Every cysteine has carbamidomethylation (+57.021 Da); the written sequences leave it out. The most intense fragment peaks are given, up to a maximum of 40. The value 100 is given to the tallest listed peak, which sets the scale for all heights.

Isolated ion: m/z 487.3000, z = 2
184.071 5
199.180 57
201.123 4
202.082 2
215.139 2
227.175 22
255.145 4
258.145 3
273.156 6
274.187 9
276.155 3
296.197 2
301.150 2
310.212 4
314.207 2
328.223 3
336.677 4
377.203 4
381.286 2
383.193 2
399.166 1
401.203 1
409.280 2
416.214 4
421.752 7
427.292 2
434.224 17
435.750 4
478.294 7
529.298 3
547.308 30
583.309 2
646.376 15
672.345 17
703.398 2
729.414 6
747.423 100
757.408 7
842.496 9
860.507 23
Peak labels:
  276.16 y2+
  377.20 y3+
  434.22 y4+
  547.31 y5+
  646.38 y6+
  747.42 y7+
  860.51 y8+
  227.18 b2+
  328.22 b3+
  427.29 b4+
  258.15 y2-H2O+
  416.21 y4-H2O+
  529.30 y5-H2O+
  729.41 y7-H2O+
  842.50 y8-H2O+
  421.75 y8-H2O++
  310.21 b3-H2O+
  409.28 b4-H2O+
  199.18 a2+
  478.29 precursor-H2O++
  201.12 int TV
  215.14 int LT
  296.20 int LTV-H2O
  314.21 int LTV
  401.20 int LGTE
Assignment: ILTVLGTEK (confident, 99%)
Modified residues: none
Formula: C44H80N10O14
Calculated monoisotopic mass: 972.5855 Da
Precursor error: -0.1 ppm
Matched intensity: 83%
Bonds covered: 7 of 8
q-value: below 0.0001
Source protein: AMP-dependent synthetase/ligase domain-containing protein (CTHT_0028540, G0S7R4)
Position in protein: 131-139
Protein's organism: Chaetomium thermophilum
Observed mass: 972.585 Da
Order not fixed by the main ion series: E8-K9

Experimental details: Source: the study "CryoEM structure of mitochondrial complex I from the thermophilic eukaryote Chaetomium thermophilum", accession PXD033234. Species of origin: Thermochaetoides thermophila. Experimental condition: material: purified mitochondrial complex I. Protein digestion was performed with trypsin. Instrument: Orbitrap Fusion Lumos; fragmentation: HCD.